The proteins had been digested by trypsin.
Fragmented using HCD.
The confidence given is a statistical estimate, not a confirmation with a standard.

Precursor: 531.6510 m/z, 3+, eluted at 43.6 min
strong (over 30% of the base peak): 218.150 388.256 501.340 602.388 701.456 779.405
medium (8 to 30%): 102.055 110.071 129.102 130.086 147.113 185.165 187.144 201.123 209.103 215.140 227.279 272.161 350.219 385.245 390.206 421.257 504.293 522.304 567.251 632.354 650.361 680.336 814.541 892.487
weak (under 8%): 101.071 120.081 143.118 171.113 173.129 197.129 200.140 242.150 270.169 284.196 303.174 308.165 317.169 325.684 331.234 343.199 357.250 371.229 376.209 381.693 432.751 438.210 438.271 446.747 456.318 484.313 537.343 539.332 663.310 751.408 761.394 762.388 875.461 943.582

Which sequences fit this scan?
VLHATQELVTLGLAK (confident)

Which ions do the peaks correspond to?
{"779.41": "b7", "602.39": "y6", "701.46": "y7", "388.26": "y4", "218.15": "y2", "501.34": "y5", "102.06": "Imm-E", "350.22": "b3", "650.36": "b6", "892.49": "b8", "272.16": "int. TLG", "421.26": "b4", "110.07": "Imm-H", "522.30": "b5", "187.14": "int. TL-28", "215.14": "int. TL", "632.35": "b6-18", "129.10": "y1-18", "147.11": "y1", "185.17": "a2", "390.21": "b7^2+", "814.54": "y8", "201.12": "y2-17", "385.25": "int. TLGL", "209.10": "int. HA", "130.09": "y1-17", "504.29": "b5-18", "484.31": "y5-17", "761.39": "b7-18", "751.41": "a7", "381.69": "b7-17^2+", "331.23": "y3", "101.07": "Imm-Q", "284.20": "int. LGL", "317.17": "b6-17^2+", "943.58": "y9", "143.12": "int. LG-28", "171.11": "int. LG", "200.14": "y2-18", "875.46": "b8-17", "446.75": "b8^2+", "197.13": "int. TL-18", "371.23": "y4-17", "325.68": "b6^2+", "242.15": "int. GLA", "438.21": "int. HATQ"}

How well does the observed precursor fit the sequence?
The calculated m/z comes out at 531.6505, for an error of +0.9 ppm.

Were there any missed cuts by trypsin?
None present.

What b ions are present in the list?
b3, b4, b5, b6, b7 and b8.